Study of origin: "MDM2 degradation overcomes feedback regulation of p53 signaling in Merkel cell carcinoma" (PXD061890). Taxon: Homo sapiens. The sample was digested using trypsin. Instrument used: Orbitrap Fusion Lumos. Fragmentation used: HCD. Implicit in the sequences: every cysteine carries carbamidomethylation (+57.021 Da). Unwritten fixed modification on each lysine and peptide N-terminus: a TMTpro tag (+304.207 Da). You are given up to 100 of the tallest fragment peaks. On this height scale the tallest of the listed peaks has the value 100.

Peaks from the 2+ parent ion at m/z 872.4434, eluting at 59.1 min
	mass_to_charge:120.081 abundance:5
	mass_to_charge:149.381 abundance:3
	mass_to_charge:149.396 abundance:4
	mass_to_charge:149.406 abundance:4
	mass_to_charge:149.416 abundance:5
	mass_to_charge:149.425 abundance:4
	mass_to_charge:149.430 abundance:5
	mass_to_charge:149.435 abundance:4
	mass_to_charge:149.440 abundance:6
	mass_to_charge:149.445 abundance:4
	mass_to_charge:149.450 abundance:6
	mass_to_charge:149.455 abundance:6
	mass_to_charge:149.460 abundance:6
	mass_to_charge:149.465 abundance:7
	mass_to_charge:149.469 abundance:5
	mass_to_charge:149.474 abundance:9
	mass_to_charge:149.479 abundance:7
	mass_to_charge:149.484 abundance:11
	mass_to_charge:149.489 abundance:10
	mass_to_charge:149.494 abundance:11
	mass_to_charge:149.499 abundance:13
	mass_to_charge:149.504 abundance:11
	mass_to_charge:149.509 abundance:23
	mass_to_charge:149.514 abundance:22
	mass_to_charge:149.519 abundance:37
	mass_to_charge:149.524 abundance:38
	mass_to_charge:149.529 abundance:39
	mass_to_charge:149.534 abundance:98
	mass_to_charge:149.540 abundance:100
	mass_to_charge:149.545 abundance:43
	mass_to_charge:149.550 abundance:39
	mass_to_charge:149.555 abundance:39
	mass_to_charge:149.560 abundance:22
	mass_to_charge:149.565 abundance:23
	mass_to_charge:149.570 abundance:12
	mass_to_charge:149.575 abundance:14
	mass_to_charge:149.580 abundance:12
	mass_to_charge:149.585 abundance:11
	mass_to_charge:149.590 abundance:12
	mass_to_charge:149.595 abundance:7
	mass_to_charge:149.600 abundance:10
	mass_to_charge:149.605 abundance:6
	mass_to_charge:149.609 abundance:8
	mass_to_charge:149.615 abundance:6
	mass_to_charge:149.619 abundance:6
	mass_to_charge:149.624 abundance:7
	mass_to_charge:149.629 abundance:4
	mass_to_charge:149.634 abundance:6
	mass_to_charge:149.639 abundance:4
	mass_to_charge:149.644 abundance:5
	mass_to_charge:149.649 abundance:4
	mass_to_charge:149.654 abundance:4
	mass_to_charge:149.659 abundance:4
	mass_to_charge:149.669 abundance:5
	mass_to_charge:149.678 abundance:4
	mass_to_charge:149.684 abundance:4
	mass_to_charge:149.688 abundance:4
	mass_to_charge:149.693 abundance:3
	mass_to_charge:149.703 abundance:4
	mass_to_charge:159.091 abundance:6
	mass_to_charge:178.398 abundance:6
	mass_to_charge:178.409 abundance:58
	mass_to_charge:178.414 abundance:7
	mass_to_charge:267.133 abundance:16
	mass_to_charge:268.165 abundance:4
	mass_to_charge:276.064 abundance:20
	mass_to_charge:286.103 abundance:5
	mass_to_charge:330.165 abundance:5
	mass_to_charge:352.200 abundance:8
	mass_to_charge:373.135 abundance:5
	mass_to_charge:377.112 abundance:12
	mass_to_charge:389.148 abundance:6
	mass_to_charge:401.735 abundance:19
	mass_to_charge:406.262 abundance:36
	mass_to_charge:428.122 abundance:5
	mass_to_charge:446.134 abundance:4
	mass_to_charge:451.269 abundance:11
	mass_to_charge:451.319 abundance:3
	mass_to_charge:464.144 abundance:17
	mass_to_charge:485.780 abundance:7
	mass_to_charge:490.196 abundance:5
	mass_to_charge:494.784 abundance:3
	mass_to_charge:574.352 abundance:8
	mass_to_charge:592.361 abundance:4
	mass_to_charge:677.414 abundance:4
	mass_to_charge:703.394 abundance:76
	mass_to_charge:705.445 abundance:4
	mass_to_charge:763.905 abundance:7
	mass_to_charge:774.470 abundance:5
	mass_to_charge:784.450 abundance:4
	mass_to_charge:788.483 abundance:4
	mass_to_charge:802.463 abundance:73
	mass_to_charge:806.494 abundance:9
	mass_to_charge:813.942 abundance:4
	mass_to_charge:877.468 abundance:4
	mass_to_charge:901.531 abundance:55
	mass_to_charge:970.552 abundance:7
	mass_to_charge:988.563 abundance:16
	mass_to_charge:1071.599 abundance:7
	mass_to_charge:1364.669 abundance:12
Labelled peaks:
  703.394 b4
  802.463 b5
  901.531 b6
  406.262 b1
  464.144 internal STCD
  267.133 y2
  988.563 b7
  1364.669 b10
  377.112 internal TCD
  574.352 b3
  970.552 b7-18
  1071.599 b8-18
  389.148 internal CDI
  490.196 internal TCDI
  330.165 internal DIT
  120.081 imm(F)
  774.470 a5
  784.450 b5-18
Suggested sequence: TPAEVVSTCDITF, 99%
Modified residues: only the fixed ones
Error: +0.1 ppm
Matched intensity: 26%
Bonds covered: 8 of 12
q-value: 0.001
Neutral mass: 1742.872 Da
Stretches of unproven order: P2-A3, T8-D10, T12-F13